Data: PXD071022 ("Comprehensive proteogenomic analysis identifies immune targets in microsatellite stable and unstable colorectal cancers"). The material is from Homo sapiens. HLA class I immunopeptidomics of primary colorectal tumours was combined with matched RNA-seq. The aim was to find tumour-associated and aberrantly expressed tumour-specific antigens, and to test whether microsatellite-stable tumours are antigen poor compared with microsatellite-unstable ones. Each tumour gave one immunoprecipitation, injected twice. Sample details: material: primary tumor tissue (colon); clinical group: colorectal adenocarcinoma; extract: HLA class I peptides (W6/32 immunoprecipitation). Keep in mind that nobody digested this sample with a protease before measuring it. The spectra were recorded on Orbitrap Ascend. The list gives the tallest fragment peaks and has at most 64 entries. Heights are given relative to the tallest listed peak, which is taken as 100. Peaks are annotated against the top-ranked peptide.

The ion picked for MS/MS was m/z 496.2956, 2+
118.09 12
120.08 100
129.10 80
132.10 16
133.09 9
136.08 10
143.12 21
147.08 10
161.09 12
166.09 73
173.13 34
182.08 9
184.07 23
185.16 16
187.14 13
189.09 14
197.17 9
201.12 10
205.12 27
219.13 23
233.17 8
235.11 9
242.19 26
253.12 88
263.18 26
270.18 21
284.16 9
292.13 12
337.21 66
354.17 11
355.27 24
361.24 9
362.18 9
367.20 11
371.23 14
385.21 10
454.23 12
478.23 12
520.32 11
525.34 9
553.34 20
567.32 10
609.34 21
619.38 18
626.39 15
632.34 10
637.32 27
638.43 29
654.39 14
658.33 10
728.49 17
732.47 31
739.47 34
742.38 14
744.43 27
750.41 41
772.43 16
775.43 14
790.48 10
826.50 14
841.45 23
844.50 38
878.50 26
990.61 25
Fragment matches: {"y1": 166.09, "y2": 253.12, "y3": 354.17, "y6": 637.32, "y7": 750.41, "y8": 878.50, "b2": 242.19, "b3": 355.27, "b5^2": 270.18, "b6": 638.43, "b7": 739.47, "b8": 826.50, "y2-18": 235.11, "b7-18^2": 361.24, "int PSV": 284.16, "int PSVT": 385.21, "imm(F)": 120.08}
Match: IKLPSVTSF
Probability correct: 0.99
Formula: C47H78N10O13
Theoretical neutral mass: 990.5750 Da
Precursor mass error: +1.7 ppm
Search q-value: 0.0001
Source protein: DNA ligase 1 (LIG1, P18858)
Residues: 608-616
Order not fixed by the main ion series: P4-S5